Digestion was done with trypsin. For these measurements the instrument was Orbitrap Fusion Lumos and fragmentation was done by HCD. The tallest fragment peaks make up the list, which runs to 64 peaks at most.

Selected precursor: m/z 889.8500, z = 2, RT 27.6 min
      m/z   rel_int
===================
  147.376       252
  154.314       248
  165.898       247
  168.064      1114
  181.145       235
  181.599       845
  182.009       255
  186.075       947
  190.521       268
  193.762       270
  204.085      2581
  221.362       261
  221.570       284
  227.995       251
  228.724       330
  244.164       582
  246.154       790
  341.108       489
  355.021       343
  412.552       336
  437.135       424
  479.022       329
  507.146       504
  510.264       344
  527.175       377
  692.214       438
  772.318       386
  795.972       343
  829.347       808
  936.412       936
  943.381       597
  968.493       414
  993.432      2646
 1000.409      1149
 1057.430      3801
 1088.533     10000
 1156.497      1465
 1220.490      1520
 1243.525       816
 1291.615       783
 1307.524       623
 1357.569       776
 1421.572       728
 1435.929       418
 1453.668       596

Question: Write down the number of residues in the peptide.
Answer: Residue count: 17.

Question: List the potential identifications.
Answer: GNGENSYGGNGDM(+15.99)TYAR (0.99)

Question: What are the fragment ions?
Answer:
m/z 246.154: y2
m/z 510.264: y4
m/z 772.318: y6
m/z 829.347: y7
m/z 943.381: y8
m/z 1000.409: y9
m/z 1057.430: y10
m/z 1220.490: y11
m/z 1307.524: y12
m/z 1421.572: y13
m/z 936.412: y9-CH4SO
m/z 993.432: y10-CH4SO
m/z 1156.497: y11-CH4SO
m/z 1243.525: y12-CH4SO
m/z 1357.569: y13-CH4SO
m/z 341.108: b4-NH3
m/z 527.175: int. DM(+15.99)TY